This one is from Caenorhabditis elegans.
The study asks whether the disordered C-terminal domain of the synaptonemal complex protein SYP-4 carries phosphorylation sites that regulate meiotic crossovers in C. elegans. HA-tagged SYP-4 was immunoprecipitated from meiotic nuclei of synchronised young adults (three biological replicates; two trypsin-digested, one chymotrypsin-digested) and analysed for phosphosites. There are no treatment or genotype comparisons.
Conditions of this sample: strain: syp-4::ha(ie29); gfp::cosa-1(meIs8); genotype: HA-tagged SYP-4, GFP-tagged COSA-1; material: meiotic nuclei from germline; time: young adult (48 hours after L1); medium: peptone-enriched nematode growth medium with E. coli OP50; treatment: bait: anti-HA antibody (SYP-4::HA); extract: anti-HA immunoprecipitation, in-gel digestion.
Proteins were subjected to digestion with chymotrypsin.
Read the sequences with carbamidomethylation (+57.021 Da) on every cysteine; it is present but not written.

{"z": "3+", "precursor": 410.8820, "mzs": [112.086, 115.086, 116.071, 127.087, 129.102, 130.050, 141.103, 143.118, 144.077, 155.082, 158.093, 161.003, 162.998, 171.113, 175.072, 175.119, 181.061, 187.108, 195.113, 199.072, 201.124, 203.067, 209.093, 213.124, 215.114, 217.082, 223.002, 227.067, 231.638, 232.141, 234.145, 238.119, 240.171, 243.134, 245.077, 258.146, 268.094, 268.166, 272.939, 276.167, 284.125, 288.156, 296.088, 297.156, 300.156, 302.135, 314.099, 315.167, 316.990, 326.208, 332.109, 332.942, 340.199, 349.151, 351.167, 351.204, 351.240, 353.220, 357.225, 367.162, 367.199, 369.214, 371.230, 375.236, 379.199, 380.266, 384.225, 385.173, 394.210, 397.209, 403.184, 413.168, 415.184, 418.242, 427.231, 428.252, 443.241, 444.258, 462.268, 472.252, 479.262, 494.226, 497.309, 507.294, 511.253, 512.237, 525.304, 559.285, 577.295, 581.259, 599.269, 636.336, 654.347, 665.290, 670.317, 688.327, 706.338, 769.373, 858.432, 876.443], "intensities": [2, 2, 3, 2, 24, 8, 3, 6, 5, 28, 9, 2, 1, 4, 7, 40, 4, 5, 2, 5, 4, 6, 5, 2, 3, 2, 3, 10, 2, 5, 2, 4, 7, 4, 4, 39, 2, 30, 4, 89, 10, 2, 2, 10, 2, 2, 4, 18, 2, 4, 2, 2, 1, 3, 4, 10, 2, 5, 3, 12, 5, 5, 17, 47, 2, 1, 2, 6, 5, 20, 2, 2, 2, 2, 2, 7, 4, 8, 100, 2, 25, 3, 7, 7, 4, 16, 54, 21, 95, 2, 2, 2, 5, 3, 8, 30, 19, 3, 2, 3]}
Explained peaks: 112.09 is immonium R-NH3, 127.09 is internal PG-CO, 143.12 is internal GL-CO, 155.08 is internal PG, 158.09 is y1-NH3, 171.11 is internal GL, 175.07 is internal DS-CO, 175.12 is y1, 187.11 is internal SV, 201.12 is internal VT, 203.07 is internal DS, 217.08 is internal ED-CO, 227.07 is internal ED-H2O, 231.64 is y4++, 243.13 is internal LE, 245.08 is internal ED, 258.15 is b2, 268.17 is internal PGL, 276.17 is y2, 284.13 is internal EPG, 288.16 is internal SVT, 300.16 is internal GLE, 302.14 is internal DSV, 314.10 is internal EDS-H2O, 332.11 is internal EDS, 357.23 is y3-H2O, 375.24 is y3, 394.21 is b4-H2O, 397.21 is internal EPGL, 403.18 is internal DSVT, 415.18 is internal GLED, 444.26 is y4-H2O, 462.27 is y4, 497.31 is a5, 507.29 is b5-H2O, 512.24 is internal PGLED, 525.30 is b5, 559.29 is y5-H2O, 577.30 is y5, 599.27 is internal PGLEDS, 636.34 is b6-H2O, 654.35 is b6, 688.33 is y6-H2O, 706.34 is y6, 769.37 is b7, 858.43 is y8-H2O, 876.44 is y8
Top candidate: KEPGLEDSVTR (prob. 0.99)
Elemental formula: C51H87N15O20 | Monoisotopic mass: 1229.6252 Da | Cleavages seen: 8 of 10 | Protein match: Complex I-B14.7 (nduf-11, Q17512) | Position in protein: 36-46 | Measured neutral mass: 1229.624 Da | Termini: one end was not made by the enzyme | Stretches of unproven order: K1-E2, G4-L5